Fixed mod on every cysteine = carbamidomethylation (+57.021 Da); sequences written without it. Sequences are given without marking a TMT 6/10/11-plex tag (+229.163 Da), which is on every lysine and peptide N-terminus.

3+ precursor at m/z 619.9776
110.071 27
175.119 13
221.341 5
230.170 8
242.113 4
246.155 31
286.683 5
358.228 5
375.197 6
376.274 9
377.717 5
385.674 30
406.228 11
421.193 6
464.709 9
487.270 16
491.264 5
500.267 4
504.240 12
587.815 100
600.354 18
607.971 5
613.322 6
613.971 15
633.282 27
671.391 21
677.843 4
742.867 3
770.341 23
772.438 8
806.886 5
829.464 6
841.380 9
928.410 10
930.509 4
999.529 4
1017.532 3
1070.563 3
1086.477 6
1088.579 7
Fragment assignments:
- imm H, 110.071
- y1, 175.119
- whole tag, 230.170
- y2, 246.155
- b1, 358.228
- y3, 375.197
- y6++, 385.674
- y7++, 421.193
- y8++, 464.709
- b2, 487.270
- y4, 504.240
- b3, 600.354
- b10++, 613.322
- precursor-H2O+++, 613.971
- y5, 633.282
- b4, 671.391
- b11++, 677.843
- y6, 770.341
- b5, 772.438
- b13++, 806.886
- b6, 829.464
- y7, 841.380
- y8, 928.410
- b7, 930.509
- b8-H2O, 999.529
- b8, 1017.532
- b9-H2O, 1070.563
- y10, 1086.477
- b9, 1088.579
Suggested sequence: QEIATGTSAHEEEAR
Certainty: firm, 99%
Theoretical neutral mass: 1856.9067 Da; Precursor error: +2.3 ppm; Share of listed intensity explained: 69%; Bond coverage: 14 of 14; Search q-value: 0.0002; Neutral mass: 1856.911 Da

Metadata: This sample is of Oceanidesulfovibrio marinus origin. Recorded for this sample: run type: fraction series; strain: CS1; material: cells. Proteolytic enzyme: trypsin. The measurements used Q Exactive Plus as the mass spectrometer and HCD for fragmentation.